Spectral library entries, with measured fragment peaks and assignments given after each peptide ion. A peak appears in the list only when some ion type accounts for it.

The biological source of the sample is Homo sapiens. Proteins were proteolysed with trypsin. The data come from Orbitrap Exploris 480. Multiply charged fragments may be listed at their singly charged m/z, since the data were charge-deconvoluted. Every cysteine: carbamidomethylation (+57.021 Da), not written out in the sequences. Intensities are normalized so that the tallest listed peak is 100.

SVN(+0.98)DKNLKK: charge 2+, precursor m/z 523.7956
129.102(22) "y1-H2O"
130.086(7) "y1-NH3"
147.112(10) "y1"
159.112(100) "a2"
187.108(17) "b2"
275.208(4) "y2"
302.136(3) "b3"
356.231(3) "internal KNL"
359.155(3) "internal N(+0.98)DK"
373.231(7) "y6++"
388.291(4) "y3"
473.198(6) "internal N(+0.98)DKN"
480.280(5) "y8++"
630.427(5) "y5"
745.456(10) "y6"
842.469(4) "y7-H2O"
843.463(4) "y7-NH3"
860.481(97) "y7"
900.474(2) "b8"
1046.583(25) "precursor"
Estimated confidence: high, 99%